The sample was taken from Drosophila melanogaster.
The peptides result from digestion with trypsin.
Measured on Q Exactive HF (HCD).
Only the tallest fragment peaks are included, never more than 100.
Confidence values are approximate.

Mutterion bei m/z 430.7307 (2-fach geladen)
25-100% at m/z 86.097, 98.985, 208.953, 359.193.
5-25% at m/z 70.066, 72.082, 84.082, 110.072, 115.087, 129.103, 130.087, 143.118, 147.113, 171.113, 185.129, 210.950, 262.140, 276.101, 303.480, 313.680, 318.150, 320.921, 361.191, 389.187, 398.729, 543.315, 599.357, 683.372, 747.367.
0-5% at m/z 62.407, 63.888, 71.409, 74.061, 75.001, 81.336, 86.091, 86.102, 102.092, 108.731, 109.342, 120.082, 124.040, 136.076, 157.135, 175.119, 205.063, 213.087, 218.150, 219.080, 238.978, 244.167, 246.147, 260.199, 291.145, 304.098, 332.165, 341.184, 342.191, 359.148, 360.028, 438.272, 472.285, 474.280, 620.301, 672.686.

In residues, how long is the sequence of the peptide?
It contains 8 residues.

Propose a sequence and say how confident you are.
LGM(+15.99)AIPDK
Match confidence: almost certain, 99%

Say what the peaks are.
70.066 immonium P, 84.082 immonium K-NH3, 86.097 immonium L/I, 129.103 y(1)-H2O+, 130.087 y(1)-NH3+, 143.118 a(2)+, 147.113 y(1)+, 157.135 int AI-CO, 171.113 b(2)+, 185.129 int AI, 205.063 int GM(+15.99), 213.087 int PD, 219.080 int M(+15.99)A, 262.140 y(2)+, 276.101 int GM(+15.99)A, 318.150 b(3)+, 332.165 int M(+15.99)AI, 341.184 y(3)-H2O+, 359.193 y(3)+, 361.191 a(4)+, 389.187 b(4)+, 438.272 b(5)-CH4SO+, 543.315 y(5)+, 683.372 y(7)-CH4SO+, 747.367 y(7)+

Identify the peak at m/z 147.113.
At m/z 147.113: y(1)+, corresponding to the last residue (K), charge 1+.